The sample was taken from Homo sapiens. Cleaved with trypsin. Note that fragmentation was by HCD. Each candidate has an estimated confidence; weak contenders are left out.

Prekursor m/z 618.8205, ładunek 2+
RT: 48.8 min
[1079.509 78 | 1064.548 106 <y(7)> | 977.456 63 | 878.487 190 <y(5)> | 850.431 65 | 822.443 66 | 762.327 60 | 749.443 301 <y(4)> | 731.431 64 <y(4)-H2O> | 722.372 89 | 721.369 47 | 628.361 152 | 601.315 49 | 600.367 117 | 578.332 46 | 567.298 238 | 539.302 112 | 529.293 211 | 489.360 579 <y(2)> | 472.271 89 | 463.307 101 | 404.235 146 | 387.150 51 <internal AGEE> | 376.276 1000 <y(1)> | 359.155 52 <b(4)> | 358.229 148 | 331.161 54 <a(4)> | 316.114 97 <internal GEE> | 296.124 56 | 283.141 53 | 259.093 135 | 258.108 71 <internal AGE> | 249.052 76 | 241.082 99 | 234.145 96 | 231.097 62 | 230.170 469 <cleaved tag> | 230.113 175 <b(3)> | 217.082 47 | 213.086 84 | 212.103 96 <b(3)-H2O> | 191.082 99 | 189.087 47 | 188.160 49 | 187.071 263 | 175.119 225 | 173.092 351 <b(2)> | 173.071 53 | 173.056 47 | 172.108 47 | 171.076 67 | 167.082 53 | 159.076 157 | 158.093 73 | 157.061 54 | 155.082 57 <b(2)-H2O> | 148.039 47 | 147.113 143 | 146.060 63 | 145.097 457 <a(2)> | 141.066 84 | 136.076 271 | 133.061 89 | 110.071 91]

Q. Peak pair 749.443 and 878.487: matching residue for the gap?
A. The residue mass of glutamate (E) is 129.043, which matches the gap of 129.044.

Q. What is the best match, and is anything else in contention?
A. TAGEEEMIK(+229.16)
P(correct): 99%

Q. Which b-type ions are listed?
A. b2, b3 and b4.

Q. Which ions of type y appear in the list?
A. y1, y2, y4, y5 and y7.

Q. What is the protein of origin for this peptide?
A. Protein FRG1 (FRG1, Q14331), residues 171 to 179.